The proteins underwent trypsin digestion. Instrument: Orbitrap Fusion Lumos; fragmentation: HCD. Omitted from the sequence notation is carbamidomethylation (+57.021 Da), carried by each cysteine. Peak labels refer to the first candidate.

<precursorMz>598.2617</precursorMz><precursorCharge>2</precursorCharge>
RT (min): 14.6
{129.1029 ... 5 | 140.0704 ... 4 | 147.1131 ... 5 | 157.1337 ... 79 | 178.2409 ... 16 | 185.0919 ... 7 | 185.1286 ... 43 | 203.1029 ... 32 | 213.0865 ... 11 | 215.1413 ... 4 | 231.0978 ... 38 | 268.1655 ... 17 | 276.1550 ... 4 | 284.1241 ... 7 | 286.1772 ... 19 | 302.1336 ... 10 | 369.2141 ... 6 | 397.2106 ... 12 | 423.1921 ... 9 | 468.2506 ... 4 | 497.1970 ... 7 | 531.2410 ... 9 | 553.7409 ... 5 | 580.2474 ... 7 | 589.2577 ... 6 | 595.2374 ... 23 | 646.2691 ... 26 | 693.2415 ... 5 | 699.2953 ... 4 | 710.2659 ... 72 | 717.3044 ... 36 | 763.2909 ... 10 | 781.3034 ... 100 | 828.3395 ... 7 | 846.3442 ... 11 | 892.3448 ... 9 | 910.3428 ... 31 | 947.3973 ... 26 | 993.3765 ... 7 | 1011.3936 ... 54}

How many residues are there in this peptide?
Residues: 11.

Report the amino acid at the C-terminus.
It is lysine (K).

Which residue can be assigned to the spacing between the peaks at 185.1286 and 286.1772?
The separation is 101.0486, consistent with threonine (T) at residue mass 101.0477.

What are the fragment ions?
147.1131 y1; 276.1550 y2; 423.1921 y3; 595.2374 y5; 710.2659 y6; 781.3034 y7; 910.3428 y8; 1011.3936 y9; 185.1286 b2; 286.1772 b3; 129.1029 y1-H2O; 531.2410 y5-CH4SO; 646.2691 y6-CH4SO; 693.2415 y6-NH3; 717.3044 y7-CH4SO; 763.2909 y7-H2O; 846.3442 y8-CH4SO; 892.3448 y8-H2O; 947.3973 y9-CH4SO; 993.3765 y9-H2O; 497.1970 y9-H2O(2+); 553.7409 y10-H2O(2+); 268.1655 b3-H2O; 397.2106 b4-H2O; 468.2506 b5-H2O; 157.1337 a2; 589.2577 precursor-H2O(2+); 203.1029 int(TE-CO); 213.0865 int(TE-H2O); 215.1413 int(LT); 231.0978 int(TE); 284.1241 int(TEA-H2O); 302.1336 int(TEA)

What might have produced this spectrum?
ALTEAN(+0.98)GDM(+15.99)EK (confidence 0.99)

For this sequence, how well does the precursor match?
m/z (calc) = 598.2610; error = +1.2 ppm.